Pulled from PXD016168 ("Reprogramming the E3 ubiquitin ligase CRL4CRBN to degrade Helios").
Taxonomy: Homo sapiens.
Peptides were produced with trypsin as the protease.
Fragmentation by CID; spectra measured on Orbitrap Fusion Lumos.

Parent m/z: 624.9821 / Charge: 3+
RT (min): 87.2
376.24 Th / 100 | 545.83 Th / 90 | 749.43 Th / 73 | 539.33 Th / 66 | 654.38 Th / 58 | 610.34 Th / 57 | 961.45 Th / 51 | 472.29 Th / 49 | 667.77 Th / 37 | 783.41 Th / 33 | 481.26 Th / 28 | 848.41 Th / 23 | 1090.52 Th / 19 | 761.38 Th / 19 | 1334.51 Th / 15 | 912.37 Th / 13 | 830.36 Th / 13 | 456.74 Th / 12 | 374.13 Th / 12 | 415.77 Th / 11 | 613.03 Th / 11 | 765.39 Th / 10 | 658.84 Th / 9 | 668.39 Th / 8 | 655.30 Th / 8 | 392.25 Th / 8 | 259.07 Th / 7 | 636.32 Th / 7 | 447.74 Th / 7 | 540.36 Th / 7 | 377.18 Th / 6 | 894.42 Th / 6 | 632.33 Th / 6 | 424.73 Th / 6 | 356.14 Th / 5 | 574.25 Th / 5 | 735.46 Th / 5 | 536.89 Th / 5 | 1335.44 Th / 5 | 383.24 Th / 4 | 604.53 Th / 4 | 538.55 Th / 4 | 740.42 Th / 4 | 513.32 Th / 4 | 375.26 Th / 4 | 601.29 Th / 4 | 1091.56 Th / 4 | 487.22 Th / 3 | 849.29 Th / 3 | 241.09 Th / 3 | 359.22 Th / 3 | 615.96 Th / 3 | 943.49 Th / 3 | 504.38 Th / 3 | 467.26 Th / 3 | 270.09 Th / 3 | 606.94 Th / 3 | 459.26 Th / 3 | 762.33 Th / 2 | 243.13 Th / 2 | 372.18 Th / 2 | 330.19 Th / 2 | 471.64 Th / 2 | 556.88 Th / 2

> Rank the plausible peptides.
[+229.1629]-ELC[+57.0215]ESLEEDYK[+229.1629] (99%)

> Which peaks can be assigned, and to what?
539.33 (y2), 654.38 (y3), 961.45 (b6), 472.29 (b2), 783.41 (y4), 848.41 (b5), 1090.52 (b7), 761.38 (b4), 830.36 (b5-H2O), 456.74 (y5++), 765.39 (y4-H2O), 447.74 (y5-H2O++), 894.42 (y5-H2O), 632.33 (b3), 359.22 (b1), 943.49 (b6-H2O), 372.18 (internal-LEE)

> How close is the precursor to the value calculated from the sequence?
We calculate m/z 624.9816, so the error is +0.9 ppm.

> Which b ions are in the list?
b1, b2, b3, b4, b5, b6 and b7.